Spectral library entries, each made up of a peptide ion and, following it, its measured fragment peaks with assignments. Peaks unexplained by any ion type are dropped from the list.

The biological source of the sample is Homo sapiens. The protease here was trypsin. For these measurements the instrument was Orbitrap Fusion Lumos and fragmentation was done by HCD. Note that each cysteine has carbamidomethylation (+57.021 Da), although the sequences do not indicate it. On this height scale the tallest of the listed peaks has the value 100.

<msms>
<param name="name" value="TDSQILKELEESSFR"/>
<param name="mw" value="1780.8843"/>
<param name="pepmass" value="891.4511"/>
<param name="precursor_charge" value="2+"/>
<moz>175.1194 189.0874 216.0985 217.0824 242.1871 286.1046 304.1134 305.1616 322.1883 329.1826 331.1257 404.1763 409.2218 414.1630 432.1737 442.2640 444.2083 496.2526 517.2623 527.2467 528.2337 545.2581 562.7853 619.3276 625.2949 630.3511 640.3323 641.3200 658.3423 675.8682 731.3857 739.9000 754.3387 774.4062 783.4149 840.9300 867.4229 882.4454 882.9464 897.4732 915.4824 978.4565 996.4659 1028.5649 1106.5410 1107.5397 1124.5620 1157.6136 1219.6322 1220.6243 1237.6464 1350.7323 1478.7974</moz>
<i>7 4 21 24 4 4 8 2 3 12 5 4 4 28 43 2 3 18 10 8 7 30 5 6 16 2 4 2 7 5 4 4 20 3 35 4 39 11 14 4 10 9 77 3 3 4 90 2 3 4 100 28 2</i>
<ion>"y1" "a2" "internal SQ" "b2" "internal LK" "b3-H2O" "b3" "y2-NH3" "y2" "internal SQI" "internal DSQ" "a4" "y3" "b4-H2O" "b4" "internal SQIL" "internal DSQI" "y4" "a5" "b5-H2O" "b5-NH3" "b5" "y9²⁺" "y10²⁺" "y5" "a6" "b6-H2O" "b6-NH3" "b6" "y11²⁺" "y12-NH3²⁺" "y12²⁺" "y6" "y13-H2O²⁺" "y13²⁺" "y14²⁺" "y7" "p-H2O²⁺" "p-NH3²⁺" "b8-H2O" "b8" "y8-H2O" "y8" "b9" "y9-H2O" "y9-NH3" "y9" "b10" "y10-H2O" "y10-NH3" "y10" "y11" "y12"</ion>
</msms>
Certainty: 0.99

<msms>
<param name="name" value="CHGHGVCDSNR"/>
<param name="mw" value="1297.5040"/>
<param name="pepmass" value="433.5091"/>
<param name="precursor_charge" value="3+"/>
<moz>110.0717 133.0435 158.0929 175.1194 246.5945 275.1042 376.1949 491.2185 549.1951 651.2511 807.3384</moz>
<i>100 31 21 76 20 21 46 43 25 82 19</i>
<ion>"H immonium" "a1" "y1-NH3" "y1" "b4²⁺" "b5²⁺" "y3" "y4" "b5" "y5" "y7"</ion>
</msms>
Certainty: 0.99

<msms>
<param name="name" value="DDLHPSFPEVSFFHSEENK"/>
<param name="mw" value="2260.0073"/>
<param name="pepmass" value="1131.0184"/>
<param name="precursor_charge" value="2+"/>
<moz>110.0718 129.1028 223.1558 235.1199 251.1506 261.1567 390.1981 453.2100 481.2052 519.2367 558.2557 578.2568 606.2742 665.2875 743.3318 784.3601 794.3476 812.3591 872.3970 890.4011 950.4411 959.4432 1000.9326 1037.4692 1122.0160 1122.5118 1124.5045 1223.5706 1431.6494 1432.6404 1449.6689 1518.6902 1596.7330 1683.7679 1762.8203 1763.7980 1780.8252</moz>
<i>100 5 8 10 16 6 4 51 86 8 4 5 21 8 25 7 12 13 4 15 9 7 5 7 7 15 19 11 6 7 48 6 10 10 14 15 91</i>
<ion>"H immonium" "y1-H2O" "internal LH-CO" "internal HP" "internal LH" "y2" "y3" "a4" "b4" "y4" "internal PSFPE" "b5" "y5" "b6" "y6" "a7" "b7-H2O" "b7" "y7-H2O" "y7" "y16-H2O²⁺" "y16²⁺" "b17²⁺" "y8" "p-H2O²⁺" "p-H2O²⁺ M+1" "y9" "y10" "y12-H2O" "y12-NH3" "y12" "b13" "y13" "y14" "y15-H2O" "y15-NH3" "y15"</ion>
</msms>
Certainty: 0.99